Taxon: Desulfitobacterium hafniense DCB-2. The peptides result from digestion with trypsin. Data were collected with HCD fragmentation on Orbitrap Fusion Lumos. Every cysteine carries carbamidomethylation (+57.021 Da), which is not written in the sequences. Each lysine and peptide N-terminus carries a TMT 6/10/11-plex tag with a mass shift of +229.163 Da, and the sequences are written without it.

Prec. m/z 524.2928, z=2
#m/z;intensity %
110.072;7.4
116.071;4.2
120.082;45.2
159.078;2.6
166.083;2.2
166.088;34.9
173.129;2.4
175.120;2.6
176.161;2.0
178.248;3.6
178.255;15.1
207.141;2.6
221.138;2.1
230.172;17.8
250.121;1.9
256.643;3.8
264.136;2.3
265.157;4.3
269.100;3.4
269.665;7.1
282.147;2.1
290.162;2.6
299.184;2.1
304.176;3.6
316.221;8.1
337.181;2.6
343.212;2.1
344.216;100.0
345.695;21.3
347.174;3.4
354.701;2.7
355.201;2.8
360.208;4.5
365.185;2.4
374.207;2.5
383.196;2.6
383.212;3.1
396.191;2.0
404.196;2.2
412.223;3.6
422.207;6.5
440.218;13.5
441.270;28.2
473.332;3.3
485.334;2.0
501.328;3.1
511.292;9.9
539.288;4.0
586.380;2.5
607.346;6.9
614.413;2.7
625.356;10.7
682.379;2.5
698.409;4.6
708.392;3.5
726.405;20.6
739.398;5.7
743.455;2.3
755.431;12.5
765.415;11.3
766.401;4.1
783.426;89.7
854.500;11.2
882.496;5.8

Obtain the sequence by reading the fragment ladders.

For the precursor at m/z 524.2928 in charge state 2+, the neutral mass is 1046.571 Da.

Here is the b series, read from the N-terminus and starting from a proton (1.007):
b1 344.216: +343.209 = N with the terminal +229.16
b2 441.270: +97.054 = P
b4 625.356: +184.086 = a gap that could be P + S
b5 726.405: +101.049 = T
b6 783.426: +57.021 = G
b7 882.496: +99.070 = V
From the last b ion up to MH+ less water: 147.07 = F

Result: NP[gap 184.086]TGVF, incomplete where a mass is shown.

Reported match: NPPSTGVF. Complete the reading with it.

PS accounts for the 184.086 gap (calc. 184.085).
Calculated mass 1046.560 Da; observed 1046.571 Da.

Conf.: 99%
Annotated peaks: 166.088 [y1], 265.157 [y2], 344.216 [b1], 441.270 [b2], 625.356 [b4], 726.405 [b5], 783.426 [b6], 882.496 [b7], 607.346 [b4-H2O], 708.392 [b5-H2O], 765.415 [b6-H2O], 766.401 [b6-NH3], 316.221 [a1], 698.409 [a5], 755.431 [a6], 854.500 [a7], 159.078 [internal TG], 264.136 [internal PPS-H2O], 282.147 [internal PPS], 383.196 [internal PPST], 440.218 [internal PPSTG], 539.288 [internal PPSTGV], 120.082 [imm. F], 230.172 [intact tag]